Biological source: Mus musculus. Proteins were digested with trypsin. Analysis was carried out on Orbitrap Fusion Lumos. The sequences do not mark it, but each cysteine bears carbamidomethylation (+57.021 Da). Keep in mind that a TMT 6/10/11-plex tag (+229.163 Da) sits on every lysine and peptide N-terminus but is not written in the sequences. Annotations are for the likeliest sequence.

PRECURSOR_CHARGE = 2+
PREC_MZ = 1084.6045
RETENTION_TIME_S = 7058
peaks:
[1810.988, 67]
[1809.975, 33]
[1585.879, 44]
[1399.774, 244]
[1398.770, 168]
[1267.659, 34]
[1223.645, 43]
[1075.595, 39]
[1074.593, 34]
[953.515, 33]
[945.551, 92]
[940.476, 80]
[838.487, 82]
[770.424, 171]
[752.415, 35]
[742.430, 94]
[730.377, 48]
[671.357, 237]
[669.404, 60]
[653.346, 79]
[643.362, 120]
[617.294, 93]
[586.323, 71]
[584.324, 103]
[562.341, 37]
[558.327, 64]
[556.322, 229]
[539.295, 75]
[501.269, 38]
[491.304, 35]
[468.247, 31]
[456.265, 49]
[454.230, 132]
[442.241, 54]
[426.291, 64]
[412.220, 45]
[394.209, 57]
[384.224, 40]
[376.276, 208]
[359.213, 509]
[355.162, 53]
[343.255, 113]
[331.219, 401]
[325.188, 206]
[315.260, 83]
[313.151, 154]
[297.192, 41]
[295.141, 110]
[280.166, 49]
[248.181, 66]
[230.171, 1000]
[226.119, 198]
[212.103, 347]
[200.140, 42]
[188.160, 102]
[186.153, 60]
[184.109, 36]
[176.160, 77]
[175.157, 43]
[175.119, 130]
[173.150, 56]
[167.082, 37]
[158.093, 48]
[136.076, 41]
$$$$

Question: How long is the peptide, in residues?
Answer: A total of 17 residues.

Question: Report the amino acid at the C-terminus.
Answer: Arginine (R).

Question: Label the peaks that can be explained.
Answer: y1 +R (175.119); y5 (556.322); y6 +L (669.404); y8 +YL (945.551); y9 +E (1074.593); y12 +PNI (1398.770); y16 (1809.975); b1 +E (359.213); b2 +P (456.265); b3 +Q (584.324); b4 +S (671.357); b5 +V (770.424); b9 (1223.645); y1-NH3 (158.093); y4-NH3 (442.241); y5-NH3 (539.295); b4-H2O (653.346); b5-H2O (752.415); a1 (331.219); a4 (643.362); a5 (742.430); precursor-H2O++ (1075.595); internal PQS-H2O (295.141); internal PQS (313.151); internal PNI (325.188); internal PQSV (412.220); internal PNIE (454.230); internal PNIEY (617.294); internal PNIEYL (730.377); imm(Y) (136.076); whole tag (230.171); y12 13C (1399.774); y16 13C (1810.988)

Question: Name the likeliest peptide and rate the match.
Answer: EPQSVPNIEYLLPNIGR
Confidence: 99%